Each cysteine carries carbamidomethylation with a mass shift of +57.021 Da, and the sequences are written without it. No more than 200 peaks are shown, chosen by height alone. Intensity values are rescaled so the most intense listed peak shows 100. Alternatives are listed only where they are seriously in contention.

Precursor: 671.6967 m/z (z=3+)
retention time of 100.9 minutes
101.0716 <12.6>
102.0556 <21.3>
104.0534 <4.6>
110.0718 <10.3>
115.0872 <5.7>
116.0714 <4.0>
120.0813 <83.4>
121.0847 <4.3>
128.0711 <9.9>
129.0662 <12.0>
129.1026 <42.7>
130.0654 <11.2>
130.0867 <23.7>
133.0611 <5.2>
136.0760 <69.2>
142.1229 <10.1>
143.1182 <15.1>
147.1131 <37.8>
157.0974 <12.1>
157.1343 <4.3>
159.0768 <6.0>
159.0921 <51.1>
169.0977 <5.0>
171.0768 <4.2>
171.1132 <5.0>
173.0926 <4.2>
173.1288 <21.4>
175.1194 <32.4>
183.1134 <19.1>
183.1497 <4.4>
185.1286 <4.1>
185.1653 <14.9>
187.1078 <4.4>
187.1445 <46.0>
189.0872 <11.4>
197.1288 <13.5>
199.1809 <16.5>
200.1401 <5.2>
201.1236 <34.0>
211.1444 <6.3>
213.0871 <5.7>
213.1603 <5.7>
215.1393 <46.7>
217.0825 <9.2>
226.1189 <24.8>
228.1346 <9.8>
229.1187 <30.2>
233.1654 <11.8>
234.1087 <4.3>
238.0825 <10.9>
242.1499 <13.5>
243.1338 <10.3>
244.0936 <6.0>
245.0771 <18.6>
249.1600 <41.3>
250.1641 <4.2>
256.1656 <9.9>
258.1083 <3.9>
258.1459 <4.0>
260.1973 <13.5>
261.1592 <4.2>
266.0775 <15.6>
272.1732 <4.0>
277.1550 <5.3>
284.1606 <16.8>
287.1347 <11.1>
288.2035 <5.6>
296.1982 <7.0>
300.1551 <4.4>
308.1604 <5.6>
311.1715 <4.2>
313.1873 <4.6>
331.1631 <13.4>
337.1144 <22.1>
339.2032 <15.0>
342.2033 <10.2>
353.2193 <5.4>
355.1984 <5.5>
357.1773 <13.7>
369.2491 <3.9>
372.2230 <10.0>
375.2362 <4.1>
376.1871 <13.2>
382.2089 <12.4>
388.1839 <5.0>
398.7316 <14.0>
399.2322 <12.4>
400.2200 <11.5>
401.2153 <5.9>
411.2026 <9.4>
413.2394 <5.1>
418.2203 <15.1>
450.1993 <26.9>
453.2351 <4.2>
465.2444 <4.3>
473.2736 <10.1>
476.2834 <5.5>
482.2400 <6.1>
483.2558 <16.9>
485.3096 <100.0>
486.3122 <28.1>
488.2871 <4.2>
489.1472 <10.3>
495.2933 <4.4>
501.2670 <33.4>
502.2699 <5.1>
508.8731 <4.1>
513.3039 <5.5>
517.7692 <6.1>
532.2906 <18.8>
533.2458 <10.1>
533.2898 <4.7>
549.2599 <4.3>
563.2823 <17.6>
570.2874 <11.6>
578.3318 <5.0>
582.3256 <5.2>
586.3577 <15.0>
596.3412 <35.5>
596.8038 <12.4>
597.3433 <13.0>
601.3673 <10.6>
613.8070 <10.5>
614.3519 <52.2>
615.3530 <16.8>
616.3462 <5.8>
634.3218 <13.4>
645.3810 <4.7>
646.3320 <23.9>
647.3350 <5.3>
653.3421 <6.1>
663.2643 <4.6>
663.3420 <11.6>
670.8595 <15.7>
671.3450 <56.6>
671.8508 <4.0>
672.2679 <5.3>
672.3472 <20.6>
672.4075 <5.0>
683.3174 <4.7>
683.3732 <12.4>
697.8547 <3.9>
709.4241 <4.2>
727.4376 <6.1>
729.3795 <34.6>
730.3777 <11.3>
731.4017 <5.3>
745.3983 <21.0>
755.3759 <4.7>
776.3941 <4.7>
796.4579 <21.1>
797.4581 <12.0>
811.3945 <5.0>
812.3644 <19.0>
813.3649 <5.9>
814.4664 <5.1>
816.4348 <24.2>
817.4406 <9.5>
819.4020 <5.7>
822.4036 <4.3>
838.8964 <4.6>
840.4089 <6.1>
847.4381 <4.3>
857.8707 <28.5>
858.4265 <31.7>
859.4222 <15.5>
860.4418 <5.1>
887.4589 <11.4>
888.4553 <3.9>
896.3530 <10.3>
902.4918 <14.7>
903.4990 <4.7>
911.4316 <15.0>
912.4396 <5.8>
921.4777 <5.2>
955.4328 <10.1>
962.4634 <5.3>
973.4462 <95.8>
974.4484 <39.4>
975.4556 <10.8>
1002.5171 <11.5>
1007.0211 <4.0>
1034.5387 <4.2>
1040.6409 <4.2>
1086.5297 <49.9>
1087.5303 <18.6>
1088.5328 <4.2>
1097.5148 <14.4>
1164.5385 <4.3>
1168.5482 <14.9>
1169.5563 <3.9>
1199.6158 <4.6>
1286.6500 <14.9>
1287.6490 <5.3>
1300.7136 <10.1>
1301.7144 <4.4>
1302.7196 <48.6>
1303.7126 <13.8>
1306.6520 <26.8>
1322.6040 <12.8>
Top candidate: ITSAAGIISLLDEDEPQLK [99%]
Modified residues: none
Formula: C88H149N21O32
Calculated monoisotopic mass: 2012.0678 Da
Mass error: +0.3 ppm
Protein: 26S proteasome non-ATPase regulatory subunit 1 (PSMD1, Q99460)
Position in protein: 2-20
Organism: Homo sapiens
Order not fixed by the main ion series: I1-T2, S3-G6, D14-E15, P16-Q17
Peaks accounted for:
mz,ion
147.1131,y1
260.1973,y2
485.3096,y4
729.3795,y6
858.4265,y7
973.4462,y8
1086.5297,y9
1199.6158,y10
1286.6500,y11
215.1393,b2
501.2670,b6
614.3519,b7
727.4376,b8
814.4664,b9
1040.6409,b11
129.1026,y1-H2O
130.0867,y1-NH3
840.4089,y7-H2O
955.4328,y8-H2O
197.1288,b2-H2O
284.1606,b3-H2O
355.1984,b4-H2O
483.2558,b6-H2O
596.3412,b7-H2O
709.4241,b8-H2O
796.4579,b9-H2O
187.1445,a2
473.2736,a6
586.3577,a7
242.1499,AGI internal
287.1347,SAAG internal
313.1873,AAGI internal
331.1631,TSAA internal
339.2032,PQL internal
342.2033,LLD internal
489.1472,DEDE internal
101.0716,imm(Q)
102.0556,imm(E)
486.3122,y4 isotope
502.2699,b6 isotope
597.3433,b7-H2O isotope
615.3530,b7 isotope
730.3777,y6 isotope
797.4581,b9-H2O isotope
859.4222,y7 isotope
974.4484,y8 isotope
975.4556,y8 2nd isotope
1087.5303,y9 isotope
1088.5328,y9 2nd isotope
1287.6490,y11 isotope

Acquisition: The sample analysed here came from Homo sapiens. The enzyme used for digestion was trypsin. Ion dissociation was performed by HCD.